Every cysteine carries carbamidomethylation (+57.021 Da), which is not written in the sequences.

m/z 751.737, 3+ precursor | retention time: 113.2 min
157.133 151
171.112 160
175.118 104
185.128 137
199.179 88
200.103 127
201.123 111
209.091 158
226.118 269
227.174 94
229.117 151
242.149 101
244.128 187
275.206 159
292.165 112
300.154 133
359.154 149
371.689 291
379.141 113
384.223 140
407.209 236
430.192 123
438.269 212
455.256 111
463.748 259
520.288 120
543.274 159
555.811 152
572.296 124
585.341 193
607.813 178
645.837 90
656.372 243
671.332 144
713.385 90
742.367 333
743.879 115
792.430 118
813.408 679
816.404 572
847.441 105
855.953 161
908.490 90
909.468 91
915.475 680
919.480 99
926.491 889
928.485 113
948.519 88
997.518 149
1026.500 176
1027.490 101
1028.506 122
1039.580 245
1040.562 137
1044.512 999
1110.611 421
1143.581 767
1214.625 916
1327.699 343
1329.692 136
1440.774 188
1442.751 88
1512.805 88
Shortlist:
1. DKDAIQAALLAVEVCAFYKK (0.99)
Modified residues: only the fixed ones
Formula: C102H165N25O30S
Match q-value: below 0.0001
Protein's organism: Bacillus atrophaeus
Precursor neutral mass: 2252.189 Da
Residues the ladder does not order: D1-K2
What each peak is: 157.133 int AI-CO; 171.112 int AV; 185.128 int AI; 199.179 int LL-CO; 200.103 int QA; 201.123 int VE-CO; 226.118 b2-H2O; 227.174 int LL; 229.117 int VE; 242.149 int IQ; 244.128 b2; 275.206 y2; 292.165 int YK; 300.154 int DAI; 359.154 b3; 371.689 b7²⁺; 379.141 int CAF; 384.223 int AIQA; 407.209 b8²⁺; 430.192 b4; 438.269 y3; 463.748 b9²⁺; 520.288 b10²⁺; 543.274 b5; 555.811 b11²⁺; 572.296 y9²⁺; 585.341 y4; 607.813 y10²⁺; 656.372 y5; 671.332 b6; 742.367 b7; 813.408 b8; 816.404 y6; 847.441 y15-NH3²⁺; 855.953 y15²⁺; 908.490 b9-H2O; 909.468 b9-NH3; 915.475 y7; 926.491 b9; 1026.500 y8-H2O; 1027.490 y8-NH3; 1039.580 b10; 1044.512 y8; 1110.611 b11; 1143.581 y9; 1214.625 y10; 1327.699 y11; 1440.774 y12

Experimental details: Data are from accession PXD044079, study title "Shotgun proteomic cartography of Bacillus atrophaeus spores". Species of origin: Bacillus atrophaeus ATCC 9372. Sample details: strain: ATCC 9372; material: spores; extract: SDS-PAGE single band, trypsin digest. The digesting enzyme was trypsin. MS instrument: Q Exactive HF.